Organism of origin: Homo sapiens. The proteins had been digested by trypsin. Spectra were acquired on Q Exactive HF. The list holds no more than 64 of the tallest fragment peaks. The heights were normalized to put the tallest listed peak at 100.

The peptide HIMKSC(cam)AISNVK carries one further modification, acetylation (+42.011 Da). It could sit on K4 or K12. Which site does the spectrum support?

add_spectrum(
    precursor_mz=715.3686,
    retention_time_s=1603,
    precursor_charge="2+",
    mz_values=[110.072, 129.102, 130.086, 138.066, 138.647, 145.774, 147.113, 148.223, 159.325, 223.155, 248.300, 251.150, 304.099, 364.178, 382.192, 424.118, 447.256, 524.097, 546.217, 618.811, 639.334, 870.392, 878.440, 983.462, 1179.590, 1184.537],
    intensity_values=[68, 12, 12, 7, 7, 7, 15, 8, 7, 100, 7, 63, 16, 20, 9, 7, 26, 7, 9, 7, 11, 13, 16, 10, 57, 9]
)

The signal assigned to y1 at 147.113, y4 at 447.256 and y8 at 878.440 is compatible with K4 and not with K12. The site of modification is K4; the peptide is HIMK(ac)SC(cam)AISNVK.

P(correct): 99%
Explained peaks: 223.155 -> a2 | 110.072 -> imm H | 251.150 -> b2 | 1179.590 -> y10 | 447.256 -> y4 | 364.178 -> b3-H2O | 878.440 -> y8 | 147.113 -> y1 | 870.392 -> b7 | 130.086 -> y1-NH3 | 129.102 -> y1-H2O | 639.334 -> b5 | 983.462 -> b8 | 1184.537 -> b10 | 382.192 -> b3